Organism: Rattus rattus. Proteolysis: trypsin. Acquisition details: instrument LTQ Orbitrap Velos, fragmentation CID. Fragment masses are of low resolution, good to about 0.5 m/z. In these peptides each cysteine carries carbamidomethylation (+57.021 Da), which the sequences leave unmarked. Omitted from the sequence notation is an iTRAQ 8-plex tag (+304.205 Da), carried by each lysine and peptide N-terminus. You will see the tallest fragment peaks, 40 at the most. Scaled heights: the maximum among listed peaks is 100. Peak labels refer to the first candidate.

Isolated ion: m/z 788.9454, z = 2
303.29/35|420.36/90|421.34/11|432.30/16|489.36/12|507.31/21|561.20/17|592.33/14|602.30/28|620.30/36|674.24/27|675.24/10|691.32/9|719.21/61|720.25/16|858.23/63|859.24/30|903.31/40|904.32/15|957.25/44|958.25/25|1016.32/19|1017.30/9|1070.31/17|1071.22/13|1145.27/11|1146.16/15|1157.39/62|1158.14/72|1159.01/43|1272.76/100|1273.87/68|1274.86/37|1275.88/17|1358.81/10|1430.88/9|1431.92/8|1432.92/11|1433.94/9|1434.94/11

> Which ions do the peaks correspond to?
303.29 y2 +QR; 432.30 y3 +E; 561.20 y4 +E; 674.24 y5 +L; 858.23 y7 +AL; 957.25 y8 +V; 1070.31 y9 +L; 1157.39 y10 +S; 420.36 b1 +D; 507.31 b2 +S; 620.30 b3 +L; 719.21 b4 +V; 903.31 b6 +AL; 1016.32 b7 +L; 489.36 b2-H2O; 602.30 b3-H2O; 592.33 a3; 691.32 a4; 421.34 b1 iso1; 675.24 y5 iso1; 720.25 b4 iso1; 859.24 y7 iso1; 904.32 b6 iso1; 958.25 y8 iso1; 1017.30 b7 iso1; 1071.22 y9 iso1

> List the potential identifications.
1. DSLVALLEEQR (99%)

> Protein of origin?
F-actin monooxygenase (Mical3, A0A8I6A4K7, Rattus norvegicus), residues 2166 to 2176; the same sequence is also encoded elsewhere (other genes: 1).

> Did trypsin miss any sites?
No site was missed.